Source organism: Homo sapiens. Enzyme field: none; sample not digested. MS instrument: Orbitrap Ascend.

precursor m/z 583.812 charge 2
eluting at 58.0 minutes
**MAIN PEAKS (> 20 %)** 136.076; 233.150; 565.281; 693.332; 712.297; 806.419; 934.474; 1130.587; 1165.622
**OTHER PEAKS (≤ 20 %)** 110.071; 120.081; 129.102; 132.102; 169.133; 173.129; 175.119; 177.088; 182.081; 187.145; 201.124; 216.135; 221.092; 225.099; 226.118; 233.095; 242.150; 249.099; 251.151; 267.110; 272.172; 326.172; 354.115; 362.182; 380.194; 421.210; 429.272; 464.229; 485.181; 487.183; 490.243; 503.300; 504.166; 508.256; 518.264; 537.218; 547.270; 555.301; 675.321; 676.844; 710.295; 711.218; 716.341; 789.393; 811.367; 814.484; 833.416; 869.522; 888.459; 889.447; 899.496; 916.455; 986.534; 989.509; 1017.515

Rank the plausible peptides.
* EHLQGQLQTL: 99%

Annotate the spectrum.
132.102 y1, 233.150 y2, 267.110 b2, 380.194 b3, 508.256 b4, 565.281 b5, 693.332 b6, 806.419 b7, 934.474 b8, 518.264 b9++, 249.099 b2-H2O, 362.182 b3-H2O, 490.243 b4-H2O, 547.270 b5-H2O, 675.321 b6-H2O, 789.393 b7-NH3, 916.455 b8-H2O, 1017.515 b9-H2O, 110.071 imm H

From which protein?
Nucleolar protein 9 (NOP9, Q86U38), residues 350 to 359.

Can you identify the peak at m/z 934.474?
Peak m/z 934.474 -> b8: the first 8 residues (EHLQGQLQ), charge 1+.